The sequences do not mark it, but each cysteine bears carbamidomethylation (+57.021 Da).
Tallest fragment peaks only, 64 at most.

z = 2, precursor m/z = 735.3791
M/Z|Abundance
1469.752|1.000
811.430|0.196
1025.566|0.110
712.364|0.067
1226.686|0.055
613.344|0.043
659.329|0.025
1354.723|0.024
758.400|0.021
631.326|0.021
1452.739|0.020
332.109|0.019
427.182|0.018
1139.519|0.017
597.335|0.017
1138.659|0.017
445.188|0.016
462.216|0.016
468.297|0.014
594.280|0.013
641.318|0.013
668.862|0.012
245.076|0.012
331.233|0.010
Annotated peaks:
- parent, 1469.752
- y7, 811.430
- y8, 1025.566
- y6, 712.364
- y10²⁺, 613.344
- b5, 659.329
- y11, 1354.723
- b6, 758.400
- a5, 631.326
- b3, 332.109
- b4-H2O, 427.182
- b9, 1139.519
- y5, 597.335
- y9, 1138.659
- b4, 445.188
- y4, 468.297
- b5-H2O, 641.318
- y11-H2O²⁺, 668.862
- b2, 245.076
- y3, 331.233
Assignment: DESLK(hib)VDEHLAK
Confidence in the match: 90%
Other contenders: none
PTMs: hydroxyisobutyrylation on K5
Chemical formula: C63H104N16O24
Monoisotopic mass: 1468.7409 Da
Mass error: +1.8 ppm
Explained intensity: 94%
Bond coverage: 9 of 11
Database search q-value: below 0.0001
Protein match: Annexin A3 (Anxa3, O35639)
Observed mass: 1468.744 Da
Residues whose order the peaks leave open: L10-K12

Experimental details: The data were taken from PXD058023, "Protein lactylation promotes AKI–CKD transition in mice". The sample derives from Mus musculus. Protein cleavage by trypsin. Instrument = timsTOF Pro. The software merged each recognised isotope cluster into one peak at charge 1.